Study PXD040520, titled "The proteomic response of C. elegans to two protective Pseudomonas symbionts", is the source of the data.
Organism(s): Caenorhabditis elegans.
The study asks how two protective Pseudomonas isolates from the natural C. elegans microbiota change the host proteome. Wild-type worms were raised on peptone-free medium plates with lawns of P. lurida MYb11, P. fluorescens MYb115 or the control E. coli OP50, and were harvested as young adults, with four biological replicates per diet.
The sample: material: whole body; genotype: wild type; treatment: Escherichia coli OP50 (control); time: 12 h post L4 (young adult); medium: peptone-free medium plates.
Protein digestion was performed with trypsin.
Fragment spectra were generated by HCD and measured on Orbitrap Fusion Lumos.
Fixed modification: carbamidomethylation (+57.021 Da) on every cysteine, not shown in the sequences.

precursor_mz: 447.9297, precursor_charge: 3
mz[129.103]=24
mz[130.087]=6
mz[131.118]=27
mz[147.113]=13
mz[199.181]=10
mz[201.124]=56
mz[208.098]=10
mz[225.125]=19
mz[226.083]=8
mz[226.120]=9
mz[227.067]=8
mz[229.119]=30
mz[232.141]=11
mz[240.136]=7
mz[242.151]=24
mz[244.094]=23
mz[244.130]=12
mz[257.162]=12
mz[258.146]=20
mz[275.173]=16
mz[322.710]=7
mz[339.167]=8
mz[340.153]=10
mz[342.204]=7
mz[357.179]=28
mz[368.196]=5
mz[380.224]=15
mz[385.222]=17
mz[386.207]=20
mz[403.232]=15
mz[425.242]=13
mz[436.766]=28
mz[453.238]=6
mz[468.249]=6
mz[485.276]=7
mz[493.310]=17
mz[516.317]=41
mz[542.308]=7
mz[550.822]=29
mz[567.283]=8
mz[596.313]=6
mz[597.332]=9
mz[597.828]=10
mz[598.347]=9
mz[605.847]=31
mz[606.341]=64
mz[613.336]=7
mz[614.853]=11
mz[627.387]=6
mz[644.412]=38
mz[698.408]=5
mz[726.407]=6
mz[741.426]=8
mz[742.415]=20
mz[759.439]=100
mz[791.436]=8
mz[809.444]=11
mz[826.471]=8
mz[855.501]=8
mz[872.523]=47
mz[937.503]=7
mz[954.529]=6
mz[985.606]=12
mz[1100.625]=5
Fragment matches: 147.113 = y1 +K, 275.173 = y2 +Q, 403.232 = y3 +Q, 516.317 = y4 +L, 644.412 = y5 +K, 322.710 = y5++, 759.439 = y6 +D, 380.224 = y6++, 872.523 = y7 +I, 436.766 = y7++, 985.606 = y8 +L, 493.310 = y8++, 550.822 = y9++ +D, 614.853 = y10++ +Q, 242.151 = b2 +LQ, 357.179 = b3 +D, 826.471 = b7, 598.347 = b10++ +LQQ, 129.103 = y1-H2O, 130.087 = y1-NH3, 257.162 = y2-H2O, 258.146 = y2-NH3, 385.222 = y3-H2O, 386.207 = y3-NH3, 627.387 = y5-NH3, 741.426 = y6-H2O, 742.415 = y6-NH3, 855.501 = y7-NH3, 542.308 = y9-NH3++, 605.847 = y10-H2O++, 606.341 = y10-NH3++, 225.125 = b2-NH3, 339.167 = b3-H2O, 340.153 = b3-NH3, 453.238 = b4-NH3, 809.444 = b7-NH3, 201.124 = DL-CO internal, 229.119 = DL internal, 244.094 = QD internal, 244.130 = DK internal, 342.204 = DLI internal, 485.276 = DKLQ internal
Ranked matches:
* LQDLIDKLQQK | firm, 99%
Modifications: none
Formula: C59H104N16O19
Mass error: +0.7 ppm
Matched intensity: 82%
Bond coverage: 10 of 10
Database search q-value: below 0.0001
From protein: Myosin-4 (unc-54, P02566)
Location: 1873-1883
Order not shown by the fragments: none